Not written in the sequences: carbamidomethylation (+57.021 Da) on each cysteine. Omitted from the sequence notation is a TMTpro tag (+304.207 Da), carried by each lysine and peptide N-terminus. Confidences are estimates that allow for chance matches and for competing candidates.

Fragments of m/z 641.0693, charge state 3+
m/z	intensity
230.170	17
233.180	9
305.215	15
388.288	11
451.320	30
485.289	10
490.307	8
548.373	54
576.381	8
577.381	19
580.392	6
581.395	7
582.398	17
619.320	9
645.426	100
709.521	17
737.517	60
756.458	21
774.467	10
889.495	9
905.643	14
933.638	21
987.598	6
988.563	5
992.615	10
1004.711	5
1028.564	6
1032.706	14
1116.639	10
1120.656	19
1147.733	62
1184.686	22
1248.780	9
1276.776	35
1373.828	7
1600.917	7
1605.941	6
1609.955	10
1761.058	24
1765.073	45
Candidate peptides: {"KPVVDEPPK": 0.99}
Chemical formula: C70[13C]21H152N14[15N]6O23
Bond coverage: 7 of 8
From protein: Calpastatin (CAST, A0A9F2R6E2)
Location: 484-492
Neutral mass: 1920.186 Da
Ions assigned:
m/z 305.215: intact tag
m/z 451.320: y1
m/z 548.373: y2
m/z 645.426: y3
m/z 709.521: a1
m/z 737.517: b1
m/z 756.458: y4-18
m/z 774.467: y4
m/z 889.495: y5
m/z 905.643: a3
m/z 933.638: b3
m/z 988.563: y6
m/z 1004.711: a4
m/z 1032.706: b4
m/z 1147.733: b5
m/z 1184.686: y8
m/z 1248.780: a6
m/z 1276.776: b6
m/z 1373.828: b7

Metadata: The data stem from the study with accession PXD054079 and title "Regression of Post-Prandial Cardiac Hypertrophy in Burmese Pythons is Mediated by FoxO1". The origin of the sample is Python bivittatus. Recorded for this sample: material: heart ventricle tissue; mixed: pooled feeding timepoints (TMT multiplex). Protein digestion was performed with trypsin. Acquisition instrument: Q Exactive HF-X. Multiply charged fragments may be listed at their singly charged m/z, since the data were charge-deconvoluted.